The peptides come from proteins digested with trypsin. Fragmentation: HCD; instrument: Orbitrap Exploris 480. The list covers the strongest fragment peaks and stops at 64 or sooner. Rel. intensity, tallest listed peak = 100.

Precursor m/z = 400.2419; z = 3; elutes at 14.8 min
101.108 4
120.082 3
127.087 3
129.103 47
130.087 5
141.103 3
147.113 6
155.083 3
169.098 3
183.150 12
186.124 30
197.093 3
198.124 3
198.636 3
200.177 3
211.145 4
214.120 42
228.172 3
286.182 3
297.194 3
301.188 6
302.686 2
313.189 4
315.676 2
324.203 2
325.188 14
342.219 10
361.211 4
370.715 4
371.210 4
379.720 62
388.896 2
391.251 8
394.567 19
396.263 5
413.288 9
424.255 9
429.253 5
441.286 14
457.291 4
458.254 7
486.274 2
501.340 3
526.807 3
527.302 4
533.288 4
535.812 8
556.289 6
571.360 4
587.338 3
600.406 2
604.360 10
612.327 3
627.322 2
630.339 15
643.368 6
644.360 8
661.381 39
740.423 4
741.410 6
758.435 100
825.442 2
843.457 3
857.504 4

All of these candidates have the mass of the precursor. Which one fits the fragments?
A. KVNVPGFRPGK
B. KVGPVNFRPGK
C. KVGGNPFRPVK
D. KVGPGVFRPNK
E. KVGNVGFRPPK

Which one? A, KVNVPGFRPGK. Count the b and y ions that match: 16 for A, 9 for B, 8 for C, 6 for D and 5 for E.

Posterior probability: 0.99
Fragment matches: 147.113 [y1]; 301.188 [y3]; 457.291 [y4]; 604.360 [y5]; 302.686 [y5++]; 661.381 [y6]; 758.435 [y7]; 379.720 [y7++]; 857.504 [y8]; 429.253 [y8++]; 486.274 [y9++]; 535.812 [y10++]; 228.172 [b2]; 342.219 [b3]; 441.286 [b4]; 526.807 [b10++]; 129.103 [y1-H2O]; 130.087 [y1-NH3]; 186.124 [y2-H2O]; 587.338 [y5-NH3]; 644.360 [y6-NH3]; 741.410 [y7-NH3]; 371.210 [y7-NH3++]; 527.302 [y10-NH3++]; 211.145 [b2-NH3]; 324.203 [b3-H2O]; 325.188 [b3-NH3]; 424.255 [b4-NH3]; 101.108 [a1]; 200.177 [a2]; 413.288 [a4]; 394.567 [prec-NH3+++]; 127.087 [PG-CO internal]; 155.083 [PG internal]; 214.120 [VN internal]; 313.189 [VNV internal]; 458.254 [PGFR internal]; 612.327 [PGFRPG internal]; 120.082 [immonium F]